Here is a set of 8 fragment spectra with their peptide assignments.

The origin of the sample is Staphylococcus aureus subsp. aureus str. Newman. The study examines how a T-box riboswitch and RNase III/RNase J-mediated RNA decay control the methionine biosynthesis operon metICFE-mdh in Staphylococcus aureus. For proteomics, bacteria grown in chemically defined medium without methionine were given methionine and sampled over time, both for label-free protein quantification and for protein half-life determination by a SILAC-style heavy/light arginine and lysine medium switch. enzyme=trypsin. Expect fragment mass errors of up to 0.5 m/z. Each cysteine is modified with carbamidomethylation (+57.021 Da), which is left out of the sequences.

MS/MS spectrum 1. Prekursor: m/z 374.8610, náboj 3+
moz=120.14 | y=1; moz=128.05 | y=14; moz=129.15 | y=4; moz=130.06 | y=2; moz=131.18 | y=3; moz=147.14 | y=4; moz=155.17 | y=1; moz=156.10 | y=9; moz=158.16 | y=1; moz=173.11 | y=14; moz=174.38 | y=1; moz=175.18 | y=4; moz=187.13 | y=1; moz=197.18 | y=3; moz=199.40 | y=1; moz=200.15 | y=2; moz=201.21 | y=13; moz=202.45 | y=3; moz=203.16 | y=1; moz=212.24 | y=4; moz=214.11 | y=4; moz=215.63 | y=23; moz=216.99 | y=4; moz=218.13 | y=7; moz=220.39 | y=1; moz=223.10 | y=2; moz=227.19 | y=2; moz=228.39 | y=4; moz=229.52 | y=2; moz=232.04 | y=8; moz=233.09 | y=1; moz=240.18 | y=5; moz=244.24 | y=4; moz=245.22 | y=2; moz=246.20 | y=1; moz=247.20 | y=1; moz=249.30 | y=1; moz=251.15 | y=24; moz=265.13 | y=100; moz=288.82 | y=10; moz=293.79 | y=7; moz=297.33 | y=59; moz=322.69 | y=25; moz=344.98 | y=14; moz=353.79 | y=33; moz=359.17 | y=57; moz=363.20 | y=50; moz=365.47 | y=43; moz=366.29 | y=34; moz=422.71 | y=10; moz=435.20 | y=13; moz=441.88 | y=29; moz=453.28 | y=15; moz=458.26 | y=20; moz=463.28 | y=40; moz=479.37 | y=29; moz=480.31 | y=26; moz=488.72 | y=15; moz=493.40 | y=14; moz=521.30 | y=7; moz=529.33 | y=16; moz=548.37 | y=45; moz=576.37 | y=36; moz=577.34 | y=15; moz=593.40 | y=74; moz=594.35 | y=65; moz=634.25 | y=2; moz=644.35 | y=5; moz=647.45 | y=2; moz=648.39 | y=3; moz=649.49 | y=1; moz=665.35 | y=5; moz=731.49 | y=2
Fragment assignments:
y1	147.14
y2	218.13
y3	365.47
y4	479.37
y4^2+	240.18
y6	665.35
b2	214.11
b3^2+	156.10
b4	458.26
b5	529.33
b5^2+	265.13
b6	644.35
b6^2+	322.69
b8^2+	453.28
b9^2+	488.72
y2-NH3	201.21
y5-H2O^2+	288.82
y6-NH3	648.39
b2-NH3	197.18
y6-NH3 iso1	649.49
Peptide call: GRPFADNFAK
Estimated confidence: 0.99
Elemental formula: C51H75N15O14
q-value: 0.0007
Species: Staphylococcus aureus
Order not fixed by the main ion series: G1-R2

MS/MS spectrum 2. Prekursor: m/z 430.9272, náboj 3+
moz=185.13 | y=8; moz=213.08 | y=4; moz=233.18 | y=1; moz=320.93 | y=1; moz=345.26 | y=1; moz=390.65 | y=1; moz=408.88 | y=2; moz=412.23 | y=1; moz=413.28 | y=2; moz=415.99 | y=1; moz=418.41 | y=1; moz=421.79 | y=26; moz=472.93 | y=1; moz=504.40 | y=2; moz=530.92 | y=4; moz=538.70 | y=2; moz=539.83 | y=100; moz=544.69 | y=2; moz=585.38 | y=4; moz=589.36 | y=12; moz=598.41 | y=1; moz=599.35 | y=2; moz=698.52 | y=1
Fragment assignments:
y9^2+	539.83
y10^2+	589.36
b2	213.08
y9-H2O^2+	530.92
a2	185.13
Peptide call: LVANLVHHFLK
Estimated confidence: 0.99
Elemental formula: C62H99N17O13
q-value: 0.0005
Species: Staphylococcus aureus
Order not fixed by the main ion series: A3-K11

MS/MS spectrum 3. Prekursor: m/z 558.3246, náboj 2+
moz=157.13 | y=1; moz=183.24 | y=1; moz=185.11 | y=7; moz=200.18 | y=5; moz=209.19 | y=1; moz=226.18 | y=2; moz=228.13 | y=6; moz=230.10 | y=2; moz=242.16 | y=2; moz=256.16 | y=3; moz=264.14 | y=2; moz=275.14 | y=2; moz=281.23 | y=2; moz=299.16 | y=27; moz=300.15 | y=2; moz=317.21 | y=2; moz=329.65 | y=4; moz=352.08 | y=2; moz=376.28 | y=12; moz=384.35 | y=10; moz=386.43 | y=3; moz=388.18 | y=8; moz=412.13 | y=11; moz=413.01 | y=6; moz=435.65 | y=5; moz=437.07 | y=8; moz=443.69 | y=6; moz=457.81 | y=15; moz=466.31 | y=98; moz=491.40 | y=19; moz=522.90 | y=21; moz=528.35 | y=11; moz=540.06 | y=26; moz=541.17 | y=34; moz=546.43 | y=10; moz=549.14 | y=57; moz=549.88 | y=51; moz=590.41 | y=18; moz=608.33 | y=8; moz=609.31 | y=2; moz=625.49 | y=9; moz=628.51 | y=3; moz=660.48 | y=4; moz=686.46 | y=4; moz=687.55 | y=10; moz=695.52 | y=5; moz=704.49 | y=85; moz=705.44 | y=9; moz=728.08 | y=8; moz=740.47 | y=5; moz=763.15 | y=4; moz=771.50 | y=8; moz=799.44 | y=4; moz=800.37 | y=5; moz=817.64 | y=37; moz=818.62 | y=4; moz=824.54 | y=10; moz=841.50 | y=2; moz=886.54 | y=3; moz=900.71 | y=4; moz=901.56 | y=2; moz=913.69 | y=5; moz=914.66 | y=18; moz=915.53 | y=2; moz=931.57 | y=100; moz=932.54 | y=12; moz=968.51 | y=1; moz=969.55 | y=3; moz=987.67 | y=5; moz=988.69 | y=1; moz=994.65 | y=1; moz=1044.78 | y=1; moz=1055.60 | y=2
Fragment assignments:
y2	275.14
y3	376.28
y4	491.40
y5	590.41
y6	704.49
y7	817.64
y8	931.57
y8^2+	466.31
y9^2+	522.90
b2	185.11
b3	299.16
b4	412.13
b6	625.49
b7	740.47
b8	841.50
b9	969.55
y6-H2O	686.46
y6-NH3	687.55
y7-H2O	799.44
y8-H2O	913.69
y8-NH3	914.66
b3-H2O	281.23
b6-NH3	608.33
b8-NH3	824.54
a4	384.35
p-H2O^2+	549.14
b6-NH3 iso1	609.31
y6 iso1	705.44
y7 iso1	818.62
y8-NH3 iso1	915.53
y8 iso1	932.54
Peptide call: AININVDTKK
Estimated confidence: 0.99
Elemental formula: C48H86N14O16
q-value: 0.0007
Species: Staphylococcus aureus
Order not fixed by the main ion series: none

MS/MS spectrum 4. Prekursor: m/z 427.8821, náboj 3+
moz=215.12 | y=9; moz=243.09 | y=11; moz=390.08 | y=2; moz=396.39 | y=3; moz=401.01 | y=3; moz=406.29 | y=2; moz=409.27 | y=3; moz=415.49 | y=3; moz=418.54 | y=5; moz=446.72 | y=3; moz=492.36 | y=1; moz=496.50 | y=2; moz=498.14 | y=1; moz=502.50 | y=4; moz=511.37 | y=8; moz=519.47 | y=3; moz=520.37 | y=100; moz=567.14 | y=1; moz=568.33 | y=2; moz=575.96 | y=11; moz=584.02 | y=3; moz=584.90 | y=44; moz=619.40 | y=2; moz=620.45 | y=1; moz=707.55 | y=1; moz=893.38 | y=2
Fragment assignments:
y8^2+	446.72
y9^2+	520.37
y10^2+	584.90
b2	243.09
b10^2+	568.33
y10-H2O^2+	575.96
a2	215.12
Peptide call: IEFTGNKETDK
Estimated confidence: 0.99
Elemental formula: C55H88N14O21
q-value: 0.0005
Species: Staphylococcus aureus
Order not fixed by the main ion series: T4-D10

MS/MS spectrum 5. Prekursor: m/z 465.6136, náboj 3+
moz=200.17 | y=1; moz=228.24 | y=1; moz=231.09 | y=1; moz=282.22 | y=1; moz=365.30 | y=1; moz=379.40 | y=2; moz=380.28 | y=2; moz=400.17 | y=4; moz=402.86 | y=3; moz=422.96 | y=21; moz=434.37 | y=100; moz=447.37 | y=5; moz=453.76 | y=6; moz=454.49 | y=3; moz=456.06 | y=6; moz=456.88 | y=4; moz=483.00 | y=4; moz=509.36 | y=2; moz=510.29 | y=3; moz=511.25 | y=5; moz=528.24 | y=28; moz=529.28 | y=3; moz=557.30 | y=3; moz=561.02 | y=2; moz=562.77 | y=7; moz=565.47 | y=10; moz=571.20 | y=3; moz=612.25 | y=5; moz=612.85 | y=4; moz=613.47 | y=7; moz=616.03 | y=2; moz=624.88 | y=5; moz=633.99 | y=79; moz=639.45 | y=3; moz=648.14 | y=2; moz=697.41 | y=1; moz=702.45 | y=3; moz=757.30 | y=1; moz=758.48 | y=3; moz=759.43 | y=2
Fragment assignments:
y8^2+	434.37
y10^2+	565.47
y11^2+	633.99
y11^3+	422.96
b4	528.24
b4-H2O	510.29
b4-NH3	511.25
b4 iso1	529.28
Peptide call: KHFDLRPAGIIK
Estimated confidence: 0.99
Elemental formula: C65H107N19O15
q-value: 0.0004
Species: Staphylococcus aureus
Order not fixed by the main ion series: F3-D4, L5-K12

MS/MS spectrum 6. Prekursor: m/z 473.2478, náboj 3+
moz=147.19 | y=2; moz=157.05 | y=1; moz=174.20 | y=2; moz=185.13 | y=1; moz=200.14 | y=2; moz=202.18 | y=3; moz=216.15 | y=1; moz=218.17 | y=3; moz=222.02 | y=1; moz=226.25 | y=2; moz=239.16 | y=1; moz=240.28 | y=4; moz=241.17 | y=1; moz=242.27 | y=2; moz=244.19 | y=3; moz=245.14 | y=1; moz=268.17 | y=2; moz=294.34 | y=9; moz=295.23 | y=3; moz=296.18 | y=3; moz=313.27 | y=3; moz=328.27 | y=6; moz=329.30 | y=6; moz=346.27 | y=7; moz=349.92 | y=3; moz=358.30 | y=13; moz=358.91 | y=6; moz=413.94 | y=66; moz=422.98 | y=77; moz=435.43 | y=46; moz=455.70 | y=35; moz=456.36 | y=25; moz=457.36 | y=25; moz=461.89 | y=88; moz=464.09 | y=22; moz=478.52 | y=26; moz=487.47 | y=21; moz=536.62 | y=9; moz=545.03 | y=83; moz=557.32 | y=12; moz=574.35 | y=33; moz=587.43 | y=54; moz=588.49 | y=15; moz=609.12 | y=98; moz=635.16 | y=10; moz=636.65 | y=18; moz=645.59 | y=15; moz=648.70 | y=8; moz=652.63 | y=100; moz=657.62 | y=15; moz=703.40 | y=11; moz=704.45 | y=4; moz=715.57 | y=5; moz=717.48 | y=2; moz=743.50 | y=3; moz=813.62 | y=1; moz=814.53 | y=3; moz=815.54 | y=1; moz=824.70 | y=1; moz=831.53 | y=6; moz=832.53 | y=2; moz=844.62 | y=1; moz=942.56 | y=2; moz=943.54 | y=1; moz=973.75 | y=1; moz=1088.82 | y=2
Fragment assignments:
y1	147.19
y2	218.17
y3	346.27
y5	587.43
y5^2+	294.34
y6	715.57
y7	844.62
y7^2+	422.98
y8^2+	487.47
y9^2+	545.03
y10^2+	609.12
y11^2+	652.63
y11^3+	435.43
b2	202.18
b5	574.35
b6	703.40
b7	831.53
b11^2+	636.65
y3-H2O	328.27
y4-H2O	456.36
y4-NH3	457.36
y7-H2O^2+	413.94
y8-H2O^2+	478.52
b3-NH3	313.27
b5-NH3	557.32
b7-NH3	814.53
b8-H2O^2+	464.09
a2	174.20
y6^2+ or b9^3+	358.30
b9^2+ or y9-NH3^2+	536.62
y5 iso1	588.49
b6 iso1	704.45
b7-NH3 iso1	815.54
b7 iso1	832.53
Peptide call: NSKDEEKLQQAK
Estimated confidence: 0.99
Elemental formula: C58H100N18O23
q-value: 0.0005
Species: Staphylococcus aureus
Order not fixed by the main ion series: L8-Q9

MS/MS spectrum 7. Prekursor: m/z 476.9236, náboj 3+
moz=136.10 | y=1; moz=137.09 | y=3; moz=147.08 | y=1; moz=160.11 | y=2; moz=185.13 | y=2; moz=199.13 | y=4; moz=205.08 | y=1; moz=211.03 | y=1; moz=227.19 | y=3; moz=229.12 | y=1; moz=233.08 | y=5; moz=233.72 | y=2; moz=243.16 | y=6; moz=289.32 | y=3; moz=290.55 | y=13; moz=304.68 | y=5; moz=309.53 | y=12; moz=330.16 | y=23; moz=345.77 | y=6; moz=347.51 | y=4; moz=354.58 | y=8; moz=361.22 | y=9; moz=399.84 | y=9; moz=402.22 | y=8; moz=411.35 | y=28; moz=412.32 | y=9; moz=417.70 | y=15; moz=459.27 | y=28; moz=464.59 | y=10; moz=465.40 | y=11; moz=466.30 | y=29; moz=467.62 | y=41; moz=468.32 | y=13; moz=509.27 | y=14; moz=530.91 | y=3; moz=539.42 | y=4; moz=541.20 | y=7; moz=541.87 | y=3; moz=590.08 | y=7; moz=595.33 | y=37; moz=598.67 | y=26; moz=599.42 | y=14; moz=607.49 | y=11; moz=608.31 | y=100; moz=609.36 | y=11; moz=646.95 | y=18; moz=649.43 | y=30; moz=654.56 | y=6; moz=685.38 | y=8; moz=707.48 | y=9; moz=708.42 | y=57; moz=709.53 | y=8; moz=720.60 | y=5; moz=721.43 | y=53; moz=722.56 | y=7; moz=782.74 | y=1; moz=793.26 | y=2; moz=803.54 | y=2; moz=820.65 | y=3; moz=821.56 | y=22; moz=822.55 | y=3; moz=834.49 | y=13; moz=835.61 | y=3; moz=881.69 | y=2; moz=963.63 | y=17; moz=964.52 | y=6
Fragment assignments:
y5	595.33
y6	708.42
y6^2+	354.58
y8^2+	468.32
y9^2+	541.87
y11^2+	649.43
b6	721.43
b6^2+	361.22
b7	834.49
b7^2+	417.70
y6-H2O^2+	345.77
y8-H2O^2+	459.27
b2-NH3	243.16
b3-NH3	330.16
b8-H2O^2+ or y4-NH3	465.40
imm. Y	136.10
y6 iso1	709.53
b6 iso1	722.56
b7 iso1	835.61
Peptide call: MQSFVKIIDGYK
Estimated confidence: 0.95
Elemental formula: C66H105N15O18S
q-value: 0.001
Order not fixed by the main ion series: Q2-S3, V5-K6, I8-K12

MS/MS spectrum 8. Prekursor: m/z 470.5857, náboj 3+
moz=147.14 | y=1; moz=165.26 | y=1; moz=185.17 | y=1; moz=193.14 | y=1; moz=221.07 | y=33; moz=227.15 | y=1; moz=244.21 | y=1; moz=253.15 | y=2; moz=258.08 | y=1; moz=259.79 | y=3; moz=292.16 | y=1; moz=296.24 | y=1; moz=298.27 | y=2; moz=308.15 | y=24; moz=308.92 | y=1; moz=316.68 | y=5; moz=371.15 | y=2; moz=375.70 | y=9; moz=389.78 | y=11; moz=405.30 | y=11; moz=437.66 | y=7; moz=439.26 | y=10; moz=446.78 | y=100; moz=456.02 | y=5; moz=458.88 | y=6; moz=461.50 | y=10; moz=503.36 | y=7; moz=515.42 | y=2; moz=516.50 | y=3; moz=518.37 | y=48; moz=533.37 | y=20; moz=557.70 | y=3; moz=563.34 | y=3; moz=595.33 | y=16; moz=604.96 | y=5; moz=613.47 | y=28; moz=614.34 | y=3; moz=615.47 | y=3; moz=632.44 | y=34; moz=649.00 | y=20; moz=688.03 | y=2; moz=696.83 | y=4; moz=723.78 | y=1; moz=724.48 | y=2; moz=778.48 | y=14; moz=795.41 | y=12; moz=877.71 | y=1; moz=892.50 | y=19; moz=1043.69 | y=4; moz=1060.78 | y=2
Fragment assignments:
y5	518.37
y5^2+	259.79
y6	615.47
y6^2+	308.15
b3	439.26
b7	795.41
b8	892.50
b8^2+	446.78
b12^2+	632.44
b7-NH3	778.48
b8-H2O^2+	437.66
Peptide call: KYFASVVPAADNK
Estimated confidence: 0.99
Elemental formula: C65H100N16O19
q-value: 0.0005
Species: Staphylococcus aureus
Order not fixed by the main ion series: K1-F3, A4-V7, A9-N12